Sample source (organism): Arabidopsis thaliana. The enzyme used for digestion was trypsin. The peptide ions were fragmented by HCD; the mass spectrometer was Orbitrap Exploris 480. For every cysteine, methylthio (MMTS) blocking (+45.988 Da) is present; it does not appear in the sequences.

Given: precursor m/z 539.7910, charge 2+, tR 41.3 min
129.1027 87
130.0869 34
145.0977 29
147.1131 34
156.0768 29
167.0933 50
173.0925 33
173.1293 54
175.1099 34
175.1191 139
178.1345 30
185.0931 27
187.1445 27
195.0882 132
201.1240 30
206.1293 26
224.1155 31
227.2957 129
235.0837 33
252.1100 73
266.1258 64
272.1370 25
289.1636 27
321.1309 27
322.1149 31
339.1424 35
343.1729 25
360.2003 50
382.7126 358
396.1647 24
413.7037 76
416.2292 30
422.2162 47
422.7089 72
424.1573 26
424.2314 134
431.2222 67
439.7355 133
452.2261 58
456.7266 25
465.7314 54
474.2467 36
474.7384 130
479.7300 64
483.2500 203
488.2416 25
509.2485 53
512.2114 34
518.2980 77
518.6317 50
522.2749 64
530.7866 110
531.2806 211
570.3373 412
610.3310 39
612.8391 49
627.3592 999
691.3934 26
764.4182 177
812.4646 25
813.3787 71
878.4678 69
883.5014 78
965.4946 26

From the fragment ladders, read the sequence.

A neutral mass of 1077.567 Da follows from the precursor at m/z 539.7910 with charge 2+.

We read the y series from the C-terminus, starting from water plus a proton (19.018):
y1 175.1191: +156.1013 = R
y2 289.1636: +114.0445 = N
y3 360.2003: +71.0367 = A
y5 570.3373: +210.1370 = tentatively L/I + P, order unknown
y6 627.3592: +57.0219 = G
y7 764.4182: +137.0590 = H
y8 878.4678: +114.0496 = N
y9 965.4946: +87.0268 = S
Delta (MH+ - last y): 113.08 = L/I

Starting from a proton (1.007), the b series reads from the N-terminus:
b2 201.1240: +200.1167 = tentatively L/I + S, or T + V, order unknown
b4 452.2261: +251.1021 = tentatively H + N, order unknown
b5 509.2485: +57.0224 = G

Result: LSNHG[210.1370]ANR, incomplete where a mass is shown. Leu and Ile weigh the same, so both are written L.

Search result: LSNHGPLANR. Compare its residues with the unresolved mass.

210.1370: PL, 210.137 by calculation
Total: 1077.568 Da calculated, 1077.567 Da from the precursor.

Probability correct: 99%
Fragment annotation:
627.3592: y6
570.3373: y5
382.7126: y7++
531.2806: parent-NH3++
483.2500: y9++
764.4182: y7
175.1191: y1
424.2314: a4
439.7355: y8++
195.0882: int. HG
474.7384: y9-NH3++
530.7866: parent-H2O++
252.1100: int. NH
878.4678: y8
431.2222: y8-NH3++
452.2261: b4
173.1293: a2
509.2485: b5
167.0933: int. HG-CO
360.2003: y3
610.3310: y6-NH3
474.2467: y9-H2O++
339.1424: int. SNH
224.1155: int. NH-CO
201.1240: b2
289.1636: y2
321.1309: int. SNH-H2O
965.4946: y9
343.1729: y3-NH3
272.1370: y2-NH3
396.1647: int. SNHG